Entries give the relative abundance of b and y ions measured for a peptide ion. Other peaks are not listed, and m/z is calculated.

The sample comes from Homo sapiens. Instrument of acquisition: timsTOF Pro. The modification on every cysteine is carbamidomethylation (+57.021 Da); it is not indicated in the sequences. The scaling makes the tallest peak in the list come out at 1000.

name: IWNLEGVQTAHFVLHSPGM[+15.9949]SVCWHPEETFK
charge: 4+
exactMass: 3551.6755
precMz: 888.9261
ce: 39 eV
MZ: [656.34, 1073.51, 1079.00, 750.37, 414.21, 812.43, 300.17, 444.22, 1233.54, 860.88, 1029.46, 524.27, 965.50, 294.18, 873.46, 1256.58, 527.30, 904.39, 887.43, 395.23, 1623.69, 1419.64, 1420.67, 1450.69, 1152.53, 1333.64]
i: [1000, 864, 718, 709, 682, 682, 664, 655, 655, 636, 609, 573, 563, 536, 518, 500, 491, 455, 446, 409, 400, 255, 255, 236, 209, 100]
annotation: ["b_5", "y_8", "y_18++", "y_6", "b_3", "b_7", "b_2", "y_7++", "y_9", "y_14++", "y_17++", "y_4", "b_17++", "y_2", "b_15++", "y_21++", "b_4", "y_15++", "y_7", "y_3", "y_13", "y_11", "y_24++", "b_25++", "y_19++", "b_23++"]

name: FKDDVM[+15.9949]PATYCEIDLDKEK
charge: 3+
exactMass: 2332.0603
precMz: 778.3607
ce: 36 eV
MZ: [860.47, 752.33, 791.38, 404.25, 747.39, 276.16, 656.81, 632.36, 575.28, 672.78, 425.19, 506.22, 511.24, 1413.66, 430.74, 376.67, 1029.46, 971.94, 965.42, 707.33, 1021.47, 851.36, 864.89, 989.51, 1029.46, 460.71, 276.17, 1184.53, 519.28, 1093.50, 391.20, 920.42, 1312.61, 1149.55, 605.29]
i: [1000, 962, 955, 818, 773, 697, 689, 659, 644, 591, 583, 568, 530, 530, 515, 500, 500, 492, 485, 470, 462, 394, 394, 386, 386, 379, 371, 364, 326, 250, 205, 205, 189, 99, 76]
annotation: ["y_7", "b_6", "y_13++", "y_3", "y_6", "y_2", "y_10++", "y_5", "y_9++", "b_11++", "b_7++", "b_4", "b_9++", "y_11", "y_7++", "b_6++", "y_17++", "y_16++", "b_16++", "y_11++", "b_9", "b_14++", "y_14++", "y_8", "b_17++", "b_8++", "b_2", "b_10", "y_4", "y_18++", "b_3", "b_8", "y_10", "y_9", "b_5"]

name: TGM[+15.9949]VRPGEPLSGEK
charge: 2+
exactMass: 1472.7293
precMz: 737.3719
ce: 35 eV
MZ: [1327.63, 561.28, 759.39, 941.45, 533.29, 630.35, 1054.54, 1198.59, 816.41, 913.46, 844.40, 420.21]
i: [1000, 795, 731, 705, 590, 564, 564, 564, 513, 359, 295, 128]
annotation: ["b_13", "b_5", "y_7", "b_9", "y_5", "y_6", "b_10", "b_12", "y_8", "y_9", "b_8", "y_4"]

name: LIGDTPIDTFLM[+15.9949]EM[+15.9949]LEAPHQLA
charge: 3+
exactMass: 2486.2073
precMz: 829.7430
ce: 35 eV
MZ: [565.31, 994.48, 765.39, 513.26, 439.74, 636.35, 500.27, 651.30, 1131.03, 468.26, 1154.55, 331.20, 1301.59, 1045.00, 889.41, 781.37, 284.20, 597.32, 577.78, 926.48, 1073.55, 399.22, 825.44, 878.47, 1186.64, 710.41, 1025.51, 1462.71]
i: [1000, 942, 752, 694, 645, 636, 611, 587, 587, 554, 529, 521, 504, 496, 479, 463, 446, 397, 364, 364, 314, 273, 240, 231, 223, 207, 91, 83]
annotation: ["y_5", "y_17++", "y_7", "y_9++", "y_8++", "y_6", "b_5", "y_11++", "y_20++", "y_4", "y_10", "y_3", "y_11", "y_18++", "y_15++", "y_13++", "b_3", "b_6", "y_10++", "b_9", "b_10", "b_4", "b_8", "y_8", "b_11", "b_7", "y_9", "b_13"]

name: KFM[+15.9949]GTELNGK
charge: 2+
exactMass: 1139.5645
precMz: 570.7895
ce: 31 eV
MZ: [1012.48, 204.13, 865.41, 823.40, 560.30, 480.23, 423.21, 937.44, 318.18, 710.32, 994.47, 276.17, 661.35, 581.28, 431.26, 718.37]
i: [1000, 961, 961, 755, 745, 726, 686, 520, 510, 500, 451, 441, 431, 245, 147, 98]
annotation: ["y_9", "y_2", "y_8", "b_7", "y_5", "b_4", "b_3", "b_8", "y_3", "b_6", "b_9", "b_2", "y_6", "b_5", "y_4", "y_7"]